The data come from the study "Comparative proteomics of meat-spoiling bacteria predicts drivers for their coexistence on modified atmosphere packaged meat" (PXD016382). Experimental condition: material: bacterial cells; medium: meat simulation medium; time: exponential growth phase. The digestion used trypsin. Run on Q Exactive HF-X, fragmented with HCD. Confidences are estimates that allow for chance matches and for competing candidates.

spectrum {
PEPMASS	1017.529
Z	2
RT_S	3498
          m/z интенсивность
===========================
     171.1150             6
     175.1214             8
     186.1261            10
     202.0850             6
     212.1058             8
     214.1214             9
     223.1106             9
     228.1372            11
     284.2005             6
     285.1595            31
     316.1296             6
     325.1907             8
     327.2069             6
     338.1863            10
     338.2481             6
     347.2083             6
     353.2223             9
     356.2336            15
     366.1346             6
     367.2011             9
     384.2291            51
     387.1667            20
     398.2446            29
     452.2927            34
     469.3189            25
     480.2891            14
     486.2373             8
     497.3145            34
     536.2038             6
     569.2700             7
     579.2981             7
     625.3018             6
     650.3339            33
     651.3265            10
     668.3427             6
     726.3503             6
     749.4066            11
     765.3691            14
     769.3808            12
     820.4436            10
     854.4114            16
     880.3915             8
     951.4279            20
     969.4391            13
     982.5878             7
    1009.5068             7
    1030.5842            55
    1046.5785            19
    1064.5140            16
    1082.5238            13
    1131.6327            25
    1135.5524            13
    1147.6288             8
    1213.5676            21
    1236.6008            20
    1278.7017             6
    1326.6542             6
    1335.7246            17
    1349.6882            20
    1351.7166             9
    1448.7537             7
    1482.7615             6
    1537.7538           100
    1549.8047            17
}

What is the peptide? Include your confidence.
1. IGLNVPNIMLDQTTGEYR [near certain, 99%]

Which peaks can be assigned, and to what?
175.1214 y_1
338.1863 y_2
625.3018 y_5
726.3503 y_6
854.4114 y_7
969.4391 y_8
1082.5238 y_9
1213.5676 y_10
1326.6542 y_11
1537.7538 y_13
769.3808 y_13(2+)
171.1150 b_2
284.2005 b_3
398.2446 b_4
497.3145 b_5
951.4279 y_8-18
1064.5140 y_9-18
480.2891 b_5-17
469.3189 a_5
285.1595 internal GLN
325.1907 internal PNI
327.2069 internal LNV
384.2291 internal GLNV

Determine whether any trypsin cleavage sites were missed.
No, none.